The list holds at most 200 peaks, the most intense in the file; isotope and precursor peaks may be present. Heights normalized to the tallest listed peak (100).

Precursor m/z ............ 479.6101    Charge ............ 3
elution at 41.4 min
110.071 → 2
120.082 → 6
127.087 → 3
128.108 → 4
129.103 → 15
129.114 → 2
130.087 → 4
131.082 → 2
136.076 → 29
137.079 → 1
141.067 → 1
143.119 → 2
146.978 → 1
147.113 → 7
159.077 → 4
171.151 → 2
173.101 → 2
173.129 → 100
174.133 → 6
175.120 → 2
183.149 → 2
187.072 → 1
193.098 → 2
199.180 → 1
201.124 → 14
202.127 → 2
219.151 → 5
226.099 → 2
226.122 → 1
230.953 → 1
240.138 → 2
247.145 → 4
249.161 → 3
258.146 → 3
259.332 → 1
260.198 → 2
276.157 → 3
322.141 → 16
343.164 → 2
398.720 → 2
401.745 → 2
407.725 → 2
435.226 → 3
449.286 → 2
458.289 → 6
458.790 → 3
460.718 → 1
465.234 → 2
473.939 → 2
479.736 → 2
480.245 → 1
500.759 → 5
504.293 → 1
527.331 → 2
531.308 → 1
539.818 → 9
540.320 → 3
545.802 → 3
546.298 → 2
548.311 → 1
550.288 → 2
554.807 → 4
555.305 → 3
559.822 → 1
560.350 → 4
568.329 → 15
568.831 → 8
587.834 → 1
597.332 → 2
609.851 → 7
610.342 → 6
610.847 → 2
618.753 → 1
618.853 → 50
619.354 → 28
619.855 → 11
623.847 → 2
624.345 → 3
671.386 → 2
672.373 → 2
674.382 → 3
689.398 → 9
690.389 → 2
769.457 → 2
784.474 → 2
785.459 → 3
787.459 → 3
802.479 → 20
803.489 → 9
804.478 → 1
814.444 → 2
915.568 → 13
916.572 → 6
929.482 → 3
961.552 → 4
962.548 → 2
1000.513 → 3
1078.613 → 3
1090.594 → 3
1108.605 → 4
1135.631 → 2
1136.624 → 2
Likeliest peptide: SITGYILERKEK
Confidence in the match: secure
Modifications: none
Chemical formula: C64H109N17O20
Precursor mass error: +3.5 ppm
Explained intensity: 77%
Bonds covered: 9 of 11
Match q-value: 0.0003
From protein: Titin (TTN, A0ABM5EUM0)
Protein's organism: Pogona vitticeps
Precursor neutral mass: 1435.808 Da
Interpreted peaks: 173.129 = a2, 618.853 = y10^2, 136.076 = Y immonium, 619.354 = y10^2 isotope, 802.479 = y6, 322.141 = internal TGY, 568.329 = y9^2, 129.103 = y1-18, 201.124 = b2, 915.568 = y7, 619.855 = y10^2 2nd isotope, 803.489 = y6 isotope, 689.398 = y5, 539.818 = y8^2, 568.831 = y9^2 isotope, 147.113 = y1, 609.851 = y10-18^2, 916.572 = y7 isotope, 610.342 = y10-17^2, 174.133 = a2 isotope, 458.289 = y7^2, 560.350 = y4, 130.087 = y1-17, 159.077 = internal TG, 258.146 = y2-18, 540.320 = y8^2 isotope, 435.226 = internal ITGY, 458.790 = y7^2 isotope, 785.459 = y6-17, 276.157 = y2, 401.745 = y6^2, 473.939 = prec-17^3, 672.373 = y5-17, 784.474 = y6-18, 527.331 = internal LERK, 449.286 = y7-18^2, 202.127 = b2 isotope, 131.082 = internal TG-28, 610.847 = y10-17^2 isotope, 671.386 = y5-18, 129.114 = R immonium, 559.822 = y9-17^2, 531.308 = y8-17^2, 137.079 = Y immonium isotope, 141.067 = internal TG-18

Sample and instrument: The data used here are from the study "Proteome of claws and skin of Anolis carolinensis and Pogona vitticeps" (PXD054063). The study covers Anolis carolinensis and Pogona vitticeps. Recorded for this sample: material: back skin. Proteolysis was carried out with trypsin. MS2 spectra: HCD, acquired on Orbitrap Exploris 480.